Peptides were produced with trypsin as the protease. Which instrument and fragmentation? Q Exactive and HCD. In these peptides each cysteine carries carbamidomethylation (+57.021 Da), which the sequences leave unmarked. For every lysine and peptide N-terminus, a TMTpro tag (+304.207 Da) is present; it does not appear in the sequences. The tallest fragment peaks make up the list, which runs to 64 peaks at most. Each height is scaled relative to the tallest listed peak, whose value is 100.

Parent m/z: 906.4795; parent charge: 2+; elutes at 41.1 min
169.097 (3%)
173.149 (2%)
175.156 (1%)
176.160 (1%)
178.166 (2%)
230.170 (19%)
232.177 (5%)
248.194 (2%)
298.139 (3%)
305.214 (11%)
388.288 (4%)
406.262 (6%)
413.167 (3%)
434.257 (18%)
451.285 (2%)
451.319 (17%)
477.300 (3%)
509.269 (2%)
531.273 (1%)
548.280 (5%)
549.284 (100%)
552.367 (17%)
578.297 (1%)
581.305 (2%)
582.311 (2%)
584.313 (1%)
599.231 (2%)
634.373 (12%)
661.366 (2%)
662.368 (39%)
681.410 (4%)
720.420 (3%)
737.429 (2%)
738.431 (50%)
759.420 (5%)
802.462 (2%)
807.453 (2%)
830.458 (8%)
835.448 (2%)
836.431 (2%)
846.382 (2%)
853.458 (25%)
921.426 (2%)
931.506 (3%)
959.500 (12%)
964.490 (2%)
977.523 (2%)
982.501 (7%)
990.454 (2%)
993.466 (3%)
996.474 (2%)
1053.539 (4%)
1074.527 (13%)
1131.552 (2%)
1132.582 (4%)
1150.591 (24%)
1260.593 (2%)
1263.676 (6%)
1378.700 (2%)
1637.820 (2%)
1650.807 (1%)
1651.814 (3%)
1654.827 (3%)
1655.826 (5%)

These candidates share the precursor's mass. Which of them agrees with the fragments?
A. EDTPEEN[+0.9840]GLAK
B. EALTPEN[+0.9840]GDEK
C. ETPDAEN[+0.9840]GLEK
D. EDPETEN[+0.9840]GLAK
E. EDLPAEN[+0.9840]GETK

Answer: E

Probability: 99%
Marked peaks: 549.284 = b2, 738.431 = y4, 662.368 = b3, 853.458 = y5, 1150.591 = y8, 434.257 = b1, 552.367 = y2, 451.319 = y1, 1074.527 = b7, 959.500 = b6, 634.373 = a3, 305.214 = intact tag, 830.458 = b5, 982.501 = y6, 406.262 = a1, 1263.676 = y9, 759.420 = b4, 681.410 = y3, 1132.582 = y8-18, 1053.539 = y7, 413.167 = PAEN[+0.9840] internal, 298.139 = PAE internal, 720.420 = y4-18, 931.506 = a6, 169.097 = PA internal, 802.462 = a5, 1260.593 = b9, 964.490 = y6-18, 835.448 = y5-18, 599.231 = PAEN[+0.9840]GE internal, 836.431 = y5-17, 1378.700 = y10, 1131.552 = b8, 531.273 = b2-18